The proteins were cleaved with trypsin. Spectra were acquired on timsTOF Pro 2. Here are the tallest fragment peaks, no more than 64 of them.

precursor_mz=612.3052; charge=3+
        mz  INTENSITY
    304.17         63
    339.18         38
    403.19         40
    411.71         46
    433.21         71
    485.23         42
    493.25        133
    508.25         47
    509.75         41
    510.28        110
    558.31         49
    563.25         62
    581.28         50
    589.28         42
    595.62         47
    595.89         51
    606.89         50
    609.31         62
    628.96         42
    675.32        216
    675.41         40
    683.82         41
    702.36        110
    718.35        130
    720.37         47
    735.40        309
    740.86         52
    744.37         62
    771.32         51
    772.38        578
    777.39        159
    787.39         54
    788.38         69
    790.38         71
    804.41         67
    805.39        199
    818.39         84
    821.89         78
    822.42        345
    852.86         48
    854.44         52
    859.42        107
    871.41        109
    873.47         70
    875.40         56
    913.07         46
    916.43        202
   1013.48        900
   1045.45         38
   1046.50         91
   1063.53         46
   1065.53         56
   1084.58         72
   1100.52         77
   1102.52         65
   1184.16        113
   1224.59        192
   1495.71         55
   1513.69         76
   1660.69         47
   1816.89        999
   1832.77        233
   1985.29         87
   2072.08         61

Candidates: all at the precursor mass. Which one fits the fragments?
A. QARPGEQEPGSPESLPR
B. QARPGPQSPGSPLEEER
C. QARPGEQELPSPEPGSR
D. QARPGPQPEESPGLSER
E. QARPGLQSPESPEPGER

B, QARPGPQSPGSPLEEER. Compare the matched b and y ions: 2 for A, 14 for B, 3 for C, 6 for D and 3 for E.

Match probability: 99%
Explained peaks: 304.17 is y2; 339.18 is b3-NH3; 411.71 is b8²⁺; 433.21 is y3; 493.25 is b5-NH3; 510.28 is b5; 675.32 is y5; 718.35 is b7-NH3; 735.40 is b7; 772.38 is y6; 804.41 is b8-H2O; 805.39 is b8-NH3; 818.39 is y15²⁺; 821.89 is b16-H2O²⁺; 822.42 is b8; 859.42 is y7; 916.43 is y8; 1013.48 is y9; 1046.50 is b11-NH3; 1063.53 is b11; 1100.52 is y10